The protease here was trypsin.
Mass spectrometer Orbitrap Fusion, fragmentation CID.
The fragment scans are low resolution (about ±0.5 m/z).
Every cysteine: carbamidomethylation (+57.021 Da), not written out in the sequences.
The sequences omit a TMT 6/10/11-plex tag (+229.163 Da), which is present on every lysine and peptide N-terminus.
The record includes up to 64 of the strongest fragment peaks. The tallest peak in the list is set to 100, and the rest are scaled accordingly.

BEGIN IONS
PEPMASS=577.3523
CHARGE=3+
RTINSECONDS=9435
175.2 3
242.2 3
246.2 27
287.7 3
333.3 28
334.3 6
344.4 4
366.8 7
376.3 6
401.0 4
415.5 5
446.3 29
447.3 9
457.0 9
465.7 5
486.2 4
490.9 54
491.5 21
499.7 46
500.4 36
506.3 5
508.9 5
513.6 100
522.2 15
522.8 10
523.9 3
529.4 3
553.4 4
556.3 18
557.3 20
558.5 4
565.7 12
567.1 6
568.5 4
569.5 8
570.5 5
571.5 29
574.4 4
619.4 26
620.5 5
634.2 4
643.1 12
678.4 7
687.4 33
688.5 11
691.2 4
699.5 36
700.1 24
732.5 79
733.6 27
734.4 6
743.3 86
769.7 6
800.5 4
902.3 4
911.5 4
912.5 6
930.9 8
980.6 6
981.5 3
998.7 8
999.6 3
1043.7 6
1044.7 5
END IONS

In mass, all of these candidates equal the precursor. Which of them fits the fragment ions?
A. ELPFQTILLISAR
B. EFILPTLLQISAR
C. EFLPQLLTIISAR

It's B: EFILPTLLQISAR.

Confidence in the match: 99%
Peaks accounted for: 175.2 [y1], 246.2 [y2], 333.3 [y3], 446.3 [y4], 574.4 [y5], 287.7 [y5^2+], 687.4 [y6], 344.4 [y6^2+], 800.5 [y7], 998.7 [y9], 499.7 [y9^2+], 506.3 [b2], 619.4 [b3], 732.5 [b4], 1043.7 [b7], 522.2 [b7^2+], 643.1 [b9^2+], 699.5 [b10^2+], 743.3 [b11^2+], 557.3 [y5-NH3], 490.9 [y9-H2O^2+], 912.5 [b6-H2O], 457.0 [b6-H2O^2+], 513.6 [b7-H2O^2+], 556.3 [y10^2+ or y5-H2O], 571.5 [precursor-H2O^3+], 447.3 [y4 iso1], 558.5 [y5-NH3 iso1], 620.5 [b3 iso1], 688.5 [y6 iso1], 733.6 [b4 iso1], 999.6 [y9 iso1], 1044.7 [b7 iso1]